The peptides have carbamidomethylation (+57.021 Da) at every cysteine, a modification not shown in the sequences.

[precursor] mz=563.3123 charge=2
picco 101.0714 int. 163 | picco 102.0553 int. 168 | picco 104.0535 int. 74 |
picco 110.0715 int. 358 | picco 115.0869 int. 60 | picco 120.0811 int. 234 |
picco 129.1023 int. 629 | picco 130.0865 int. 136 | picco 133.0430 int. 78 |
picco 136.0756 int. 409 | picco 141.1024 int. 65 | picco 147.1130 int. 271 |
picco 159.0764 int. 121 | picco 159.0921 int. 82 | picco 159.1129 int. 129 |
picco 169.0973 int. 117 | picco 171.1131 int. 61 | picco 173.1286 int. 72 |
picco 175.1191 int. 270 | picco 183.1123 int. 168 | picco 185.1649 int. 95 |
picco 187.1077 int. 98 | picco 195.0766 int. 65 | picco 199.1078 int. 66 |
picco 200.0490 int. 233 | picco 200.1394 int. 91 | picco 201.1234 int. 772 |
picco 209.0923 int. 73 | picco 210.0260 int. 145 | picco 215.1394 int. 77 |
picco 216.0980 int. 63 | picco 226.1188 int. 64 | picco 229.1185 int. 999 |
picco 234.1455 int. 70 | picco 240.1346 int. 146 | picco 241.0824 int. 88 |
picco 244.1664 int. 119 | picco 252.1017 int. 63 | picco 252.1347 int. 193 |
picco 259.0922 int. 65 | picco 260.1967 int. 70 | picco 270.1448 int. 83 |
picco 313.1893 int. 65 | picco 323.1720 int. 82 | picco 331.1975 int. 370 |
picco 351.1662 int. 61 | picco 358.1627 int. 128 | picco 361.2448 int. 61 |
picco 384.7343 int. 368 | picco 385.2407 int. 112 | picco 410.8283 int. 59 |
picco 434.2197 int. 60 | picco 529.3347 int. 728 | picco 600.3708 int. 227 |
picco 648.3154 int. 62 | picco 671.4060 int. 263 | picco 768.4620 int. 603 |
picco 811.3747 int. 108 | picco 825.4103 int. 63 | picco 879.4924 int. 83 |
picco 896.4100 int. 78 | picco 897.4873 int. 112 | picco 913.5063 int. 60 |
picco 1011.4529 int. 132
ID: VEEPAAPATLK, 99%
Molecular formula: C50H84N12O17
Monoisotopic mass: 1124.6077 Da
Cleavages seen: 8 of 10
From protein: Poly [ADP-ribose] polymerase (DPMN_005430, A0A9D4RUI0)
Observed mass: 1124.610 Da
Stretches of unproven order: V1-E2, P7-A8
Assignments:
- 102.06: immonium E
- 129.10: y1-H2O
- 130.09: y1-NH3
- 141.10: PA-CO internal
- 147.11: y1
- 169.10: PA internal
- 201.12: a2
- 215.14: TL internal
- 229.12: b2
- 240.13: PAA internal
- 241.08: EE-H2O internal
- 252.13: PAT-H2O internal
- 259.09: EE internal
- 260.20: y2
- 270.14: PAT internal
- 358.16: b3
- 361.24: y3
- 384.73: y8++
- 529.33: y5
- 600.37: y6
- 671.41: y7
- 768.46: y8
- 879.49: y9-H2O

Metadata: Sample species: Dreissena rostriformis bugensis. Recorded for this sample: material: digestive gland. For digestion, trypsin was used. Acquired on Q Exactive HF-X.